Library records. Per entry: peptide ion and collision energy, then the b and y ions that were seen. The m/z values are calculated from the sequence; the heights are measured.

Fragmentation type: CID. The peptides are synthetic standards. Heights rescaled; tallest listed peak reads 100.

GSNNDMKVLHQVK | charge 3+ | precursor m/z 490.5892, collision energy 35
145.0608 3 b2
147.1128 2 y1
246.1812 1 y2
256.1530 4 y4²⁺
312.6950 8 y5²⁺
362.2292 12 y6²⁺
374.2398 11 y3
423.6924 4 b8²⁺
426.2767 3 y7²⁺
511.2987 23 y4
548.7639 32 b10²⁺
549.3104 21 y9²⁺
606.3319 45 y10²⁺
612.7932 1 b11²⁺
619.2141 1 b6
624.3828 15 y5
662.3273 5 b12²⁺
663.3533 100 y11²⁺
706.8694 2 y12²⁺
723.4512 6 y6
747.3090 2 b7
846.3774 3 b8

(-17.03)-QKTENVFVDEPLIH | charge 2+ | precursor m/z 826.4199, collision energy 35
240.1343 1 b2
269.1608 6 y2
341.1819 3 b3
382.2449 2 y3
411.7214 2 y7²⁺
470.2245 8 b4
479.2976 36 y4
485.2556 1 y8²⁺
522.7535 2 b9²⁺
584.2675 7 b5
587.2748 1 b10²⁺
591.8113 19 y10²⁺
608.3402 28 y5
635.8011 2 b11²⁺
656.3326 3 y11²⁺
683.3359 30 b6
692.3432 1 b12²⁺
706.8564 2 y12²⁺
723.3672 45 y6
748.8852 3 b13²⁺
770.9039 3 y13²⁺
830.4043 3 b7
929.4727 20 b8
969.5040 100 y8
1044.4996 40 b9
1068.5724 15 y9
1173.5422 20 b10
1182.6154 13 y10
1311.6580 3 y11
1383.6791 8 b12
1412.7056 4 y12
1496.7632 27 b13

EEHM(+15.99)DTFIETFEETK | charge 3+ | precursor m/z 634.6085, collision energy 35
248.1605 7 y2
327.1607 3 y5²⁺
329.6105 2 b5²⁺
377.2031 12 y3
377.6845 4 y6²⁺
380.1343 3 b6²⁺
442.2058 9 y7²⁺
453.6685 14 b7²⁺
498.7478 21 y8²⁺
506.2457 27 y4
510.2106 36 b8²⁺
543.1868 2 b4
572.2820 8 y9²⁺
574.7319 34 b9²⁺
622.8059 100 y10²⁺
625.2557 67 b10²⁺
653.3141 34 y5
658.2137 3 b5
698.7899 5 b11²⁺
754.3618 40 y6
759.2614 4 b6
763.3112 9 b12²⁺
822.3665 2 y13²⁺
827.8325 5 b13²⁺
878.3563 11 b14²⁺
883.4044 50 y7
906.3298 27 b7
996.4884 8 y8
1019.4139 14 b8

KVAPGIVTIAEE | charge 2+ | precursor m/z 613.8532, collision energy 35
228.1707 3 b2
277.1030 7 y2
283.6867 1 b6²⁺
299.2078 33 b3
348.1401 15 y3
383.7447 2 b8²⁺
396.2605 2 b4
440.2867 3 b9²⁺
453.2820 2 b5
461.2242 10 y4
475.8053 6 b10²⁺
540.3266 28 b11²⁺
562.2719 42 y5
566.3661 62 b6
661.3403 41 y6
665.4344 43 b7
766.4822 11 b8
831.4458 2 y8
879.5662 45 b9
928.4986 100 y9
950.6033 42 b10
999.5357 15 y10
1079.6459 25 b11

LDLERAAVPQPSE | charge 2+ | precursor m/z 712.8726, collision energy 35
332.1452 14 y3
557.2566 70 y5
598.8171 1 y11²⁺
639.3461 5 b12²⁺
656.3250 9 y6
769.4203 11 b7
798.3992 7 y8
868.4887 100 b8
1093.6000 15 b10

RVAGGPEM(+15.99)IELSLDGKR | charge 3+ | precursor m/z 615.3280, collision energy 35
175.1190 3 y1
221.1321 1 b5²⁺
256.1768 5 b2
269.6584 6 b6²⁺
294.6768 9 y5²⁺
303.2139 2 y2
327.2139 17 b3
334.1797 5 b7²⁺
338.1928 14 y6²⁺
360.2354 39 y3
384.2354 11 b4
394.7349 20 y7²⁺
407.6974 46 b8²⁺
441.2568 34 b5
459.2562 15 y8²⁺
464.2395 20 b9²⁺
475.2623 48 y4
515.7982 25 y9²⁺
528.7607 42 b10²⁺
538.3096 8 b6
585.3028 33 b11²⁺
588.3464 87 y5
589.3159 79 y10²⁺
628.8188 4 b12²⁺
653.8372 5 y11²⁺
667.3522 42 b7
675.3784 100 y6
685.3608 7 b13²⁺
702.3636 11 y12²⁺
730.8743 18 y13²⁺
742.8743 8 b14²⁺
759.3851 43 y14²⁺
771.3851 10 b15²⁺
788.4625 78 y7
794.9036 89 y15²⁺
814.3876 50 b8
835.4326 12 b16²⁺
844.4378 19 y16²⁺
917.5051 50 y8
927.4717 17 b9
1030.5891 14 y9
1056.5143 32 b10
1169.5983 3 b11
1256.6304 1 b12
1484.7413 1 b14

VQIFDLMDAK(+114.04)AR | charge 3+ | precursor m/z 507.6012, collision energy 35
175.1190 2 y1
228.1343 14 b2
246.1561 6 y2
280.1692 2 y4²⁺
337.6826 4 y5²⁺
341.2183 4 b3
403.2029 6 y6²⁺
459.7449 10 y7²⁺
488.2939 47 y3
517.2584 2 y8²⁺
559.3311 7 y4
590.7926 16 y9²⁺
603.3137 4 b5
638.3237 4 b10²⁺
647.3347 100 y10²⁺
673.8423 1 b11²⁺
674.3580 16 y5
711.3639 9 y11²⁺
716.3978 9 b6
805.3985 3 y6
847.4382 2 b7
962.4652 1 b8
1033.5095 2 y8